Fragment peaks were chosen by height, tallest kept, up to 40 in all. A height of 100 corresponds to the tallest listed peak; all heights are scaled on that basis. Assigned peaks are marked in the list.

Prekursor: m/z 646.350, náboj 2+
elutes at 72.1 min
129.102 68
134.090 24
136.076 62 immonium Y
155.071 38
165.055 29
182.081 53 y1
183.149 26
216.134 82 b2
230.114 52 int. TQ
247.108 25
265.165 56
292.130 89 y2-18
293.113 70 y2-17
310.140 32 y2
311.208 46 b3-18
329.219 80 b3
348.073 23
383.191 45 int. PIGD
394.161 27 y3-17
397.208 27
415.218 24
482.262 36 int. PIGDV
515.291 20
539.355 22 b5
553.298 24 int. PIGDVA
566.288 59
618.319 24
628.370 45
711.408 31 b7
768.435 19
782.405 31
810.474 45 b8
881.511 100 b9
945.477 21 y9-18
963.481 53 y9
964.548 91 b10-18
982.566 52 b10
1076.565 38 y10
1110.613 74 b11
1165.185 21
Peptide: SKLPIGDVATQY 99%
Chemical formula: C58H94N14O19
Calculated monoisotopic mass: 1290.6820 Da
Cleavages seen: 8 of 11
Stretches of unproven order: S1-K2, P4-I5, G6-D7

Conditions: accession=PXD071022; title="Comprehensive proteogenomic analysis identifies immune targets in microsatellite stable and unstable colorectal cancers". The sample derives from Homo sapiens. Sample conditions: material: primary tumor tissue (colon); clinical group: colorectal adenocarcinoma; extract: HLA class I peptides (W6/32 immunoprecipitation). The experiment did not involve protease digestion of the sample. MS/MS acquired on Orbitrap Ascend.